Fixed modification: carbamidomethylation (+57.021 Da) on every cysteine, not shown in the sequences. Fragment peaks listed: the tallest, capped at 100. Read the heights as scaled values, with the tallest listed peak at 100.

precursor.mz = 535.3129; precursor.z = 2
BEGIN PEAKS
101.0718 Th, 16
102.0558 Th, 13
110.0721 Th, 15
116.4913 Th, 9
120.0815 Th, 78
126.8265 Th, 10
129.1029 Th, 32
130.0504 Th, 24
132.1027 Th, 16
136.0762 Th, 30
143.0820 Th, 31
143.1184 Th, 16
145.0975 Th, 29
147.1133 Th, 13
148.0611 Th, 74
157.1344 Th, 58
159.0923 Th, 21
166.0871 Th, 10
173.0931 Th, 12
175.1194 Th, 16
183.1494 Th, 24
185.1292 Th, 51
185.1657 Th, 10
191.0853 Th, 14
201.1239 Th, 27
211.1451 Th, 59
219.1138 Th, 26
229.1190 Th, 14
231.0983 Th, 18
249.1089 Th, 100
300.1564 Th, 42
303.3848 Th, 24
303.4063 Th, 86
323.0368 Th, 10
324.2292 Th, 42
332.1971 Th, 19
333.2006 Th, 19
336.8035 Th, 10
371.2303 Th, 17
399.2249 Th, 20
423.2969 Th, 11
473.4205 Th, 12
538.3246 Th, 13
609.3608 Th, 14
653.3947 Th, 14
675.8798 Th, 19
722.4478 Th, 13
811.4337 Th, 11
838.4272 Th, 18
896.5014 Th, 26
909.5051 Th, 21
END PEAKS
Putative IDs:
1. ALDVPLIVTE (confidence 99%)
Elemental formula: C49H84N10O16; Monoisotopic mass: 1068.6067 Da; Precursor error: +4.3 ppm; Share of listed intensity explained: 39%; Bond coverage: 7 of 9; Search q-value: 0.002; Termini: one end was not made by the enzyme; Order taken from the database: A1-L2, P5-L6
Matched peaks: 148.0611 y1 | 249.1089 y2 | 185.1292 b2 | 300.1564 b3 | 399.2249 b4 | 609.3608 b6 | 722.4478 b7 | 130.0504 y1-H2O | 231.0983 y2-H2O | 653.3947 y6-H2O | 157.1344 a2 | 371.2303 a4 | 324.2292 PLI internal | 423.2969 VPLI internal | 102.0558 E immonium

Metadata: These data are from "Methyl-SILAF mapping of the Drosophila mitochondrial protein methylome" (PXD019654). The biological material was derived from Drosophila melanogaster. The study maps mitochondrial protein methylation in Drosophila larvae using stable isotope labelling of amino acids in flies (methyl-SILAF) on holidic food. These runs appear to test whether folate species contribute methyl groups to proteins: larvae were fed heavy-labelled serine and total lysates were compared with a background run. Protease for the digest: trypsin. How were the ions fragmented? By HCD.